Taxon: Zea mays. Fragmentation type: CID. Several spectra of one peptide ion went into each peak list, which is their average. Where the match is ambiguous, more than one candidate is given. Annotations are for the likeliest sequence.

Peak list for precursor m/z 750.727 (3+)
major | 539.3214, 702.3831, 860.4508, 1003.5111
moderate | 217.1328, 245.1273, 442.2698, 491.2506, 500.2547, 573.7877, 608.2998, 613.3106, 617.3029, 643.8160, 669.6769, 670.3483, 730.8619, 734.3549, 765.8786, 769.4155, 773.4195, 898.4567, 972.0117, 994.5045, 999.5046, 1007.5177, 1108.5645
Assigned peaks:
  442.2698 y4
  539.3214 y5 +P
  702.3831 y6 +Y
  773.4195 y7 +A
  860.4508 y8 +S
  1007.5177 y9 +F
  1108.5645 y10 +T
  1003.5111 y18²⁺
  245.1273 b2 +MI
  994.5045 y18-H2O²⁺
  613.3106 b11-H2O²⁺
  765.8786 b14-H2O²⁺
  217.1328 a2
  670.3483 int(PTKPM(ox)V)
Assignment: MIPTKPM(ox)VVETFSAYPPLGR
Confidence: 0.90